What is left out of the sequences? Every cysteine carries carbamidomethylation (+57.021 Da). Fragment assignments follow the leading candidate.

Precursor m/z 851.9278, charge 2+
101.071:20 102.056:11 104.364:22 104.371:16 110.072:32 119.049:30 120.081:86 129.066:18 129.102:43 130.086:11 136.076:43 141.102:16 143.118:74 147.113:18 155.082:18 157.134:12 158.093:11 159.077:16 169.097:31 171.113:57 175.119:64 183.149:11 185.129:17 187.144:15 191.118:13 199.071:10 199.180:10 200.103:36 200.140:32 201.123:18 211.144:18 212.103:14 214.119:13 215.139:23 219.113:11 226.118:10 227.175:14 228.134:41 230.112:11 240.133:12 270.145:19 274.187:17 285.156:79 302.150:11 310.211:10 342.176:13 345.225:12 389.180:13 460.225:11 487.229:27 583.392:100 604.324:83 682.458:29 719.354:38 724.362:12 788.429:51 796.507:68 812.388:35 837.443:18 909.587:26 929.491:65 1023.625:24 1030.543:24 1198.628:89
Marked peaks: a2 = 101.071; immonium F = 120.081; b2 = 129.066; y1-NH3 = 158.093; y1 = 175.119; b3 = 200.103; int TPA = 270.145; y2 = 274.187; b6-H2O = 487.229; y5 = 604.324; y6 = 719.354; y8 = 929.491; y9 = 1030.543; y11 = 1198.628
First choice: GAAFGTPATPIDGLCVR (90%)
Precursor error: -5.7 ppm | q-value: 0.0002 | Neutral mass: 1701.841 Da

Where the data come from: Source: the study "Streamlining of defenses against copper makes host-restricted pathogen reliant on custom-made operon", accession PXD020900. Species sampled: Bordetella bronchiseptica. Sample details: material: cells; medium: Stainer-Scholte medium. The protease used was trypsin. Data acquired on Q Exactive.